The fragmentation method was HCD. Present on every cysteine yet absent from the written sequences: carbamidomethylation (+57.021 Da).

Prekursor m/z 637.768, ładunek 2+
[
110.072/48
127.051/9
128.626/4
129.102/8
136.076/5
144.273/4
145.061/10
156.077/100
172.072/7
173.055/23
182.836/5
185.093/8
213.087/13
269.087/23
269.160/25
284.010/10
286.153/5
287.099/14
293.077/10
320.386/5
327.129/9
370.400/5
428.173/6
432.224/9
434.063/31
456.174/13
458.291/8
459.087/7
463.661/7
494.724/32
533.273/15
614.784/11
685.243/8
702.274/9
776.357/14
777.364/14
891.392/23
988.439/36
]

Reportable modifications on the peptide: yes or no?
None to report.

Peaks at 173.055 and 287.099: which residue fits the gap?
The interval measures 114.044 and matches asparagine (N), residue mass 114.043.

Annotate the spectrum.
156.077 [y1 +H] | 269.160 [y2 +L] | 432.224 [y3 +Y] | 533.273 [y4 +T] | 776.357 [y6 +NE] | 891.392 [y7 +D] | 988.439 [y8 +P] | 494.724 [y8 2+] | 173.055 [b2 +DG] | 287.099 [b3 +N] | 269.087 [b3-H2O] | 145.061 [a2] | 172.072 [internal GN] | 185.093 [internal PD-CO] | 213.087 [internal PD] | 327.129 [internal NPD] | 456.174 [internal PDNE] | 110.072 [immonium H] | 136.076 [immonium Y]

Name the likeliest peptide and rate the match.
DGNPDNETYLH - 0.99

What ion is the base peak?
The ion at m/z 156.077 is y1, corresponding to the last residue (H), charge 1+.

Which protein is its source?
ATP-dependent RNA helicase DDX19A (DDX19A, Q9NUU7), residues 414 to 424; number of other genes with the same peptide: 1.

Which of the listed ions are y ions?
y1, y2, y3, y4, y6, y7 and y8.